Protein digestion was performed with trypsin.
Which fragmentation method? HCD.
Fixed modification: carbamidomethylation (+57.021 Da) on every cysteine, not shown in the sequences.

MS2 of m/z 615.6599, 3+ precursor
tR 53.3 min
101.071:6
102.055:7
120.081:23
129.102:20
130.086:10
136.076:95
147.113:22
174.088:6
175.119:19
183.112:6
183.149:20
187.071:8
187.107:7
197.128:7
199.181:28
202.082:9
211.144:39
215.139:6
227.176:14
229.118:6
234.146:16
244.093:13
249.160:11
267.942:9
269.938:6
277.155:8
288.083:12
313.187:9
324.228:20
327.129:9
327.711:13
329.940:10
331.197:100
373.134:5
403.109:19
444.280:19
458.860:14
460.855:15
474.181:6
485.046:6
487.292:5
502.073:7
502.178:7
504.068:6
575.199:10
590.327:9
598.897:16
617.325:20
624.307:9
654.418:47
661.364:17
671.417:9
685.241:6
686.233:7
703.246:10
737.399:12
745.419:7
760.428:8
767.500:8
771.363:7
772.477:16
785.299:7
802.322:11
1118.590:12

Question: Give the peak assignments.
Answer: 331.197: y3, 136.076: imm Y, 654.418: y6, 211.144: int(LP), 199.181: int(LL-CO), 147.113: y1, 324.228: int(LPL), 183.149: int(LP-CO), 129.102: y1-H2O, 444.280: y4, 234.146: y2, 227.176: int(LL), 244.093: int(DQ), 327.711: y6 2+, 802.322: b7, 249.160: int(LY-CO), 703.246: b6, 130.086: y1-NH3, 575.199: b5, 313.187: y3-H2O, 202.082: b2, 277.155: int(LY), 767.500: y7, 686.233: b6-NH3, 102.055: imm E, 785.299: b7-NH3, 502.178: int(EEDQ), 685.241: b6-H2O, 174.088: a2, 101.071: imm Q, 373.134: int(EDQ), 487.292: int(LYLP)

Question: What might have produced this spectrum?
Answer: NSEEDQVLYLPLLPSK
Estimated confidence: firm, 99%
Competing matches: none in contention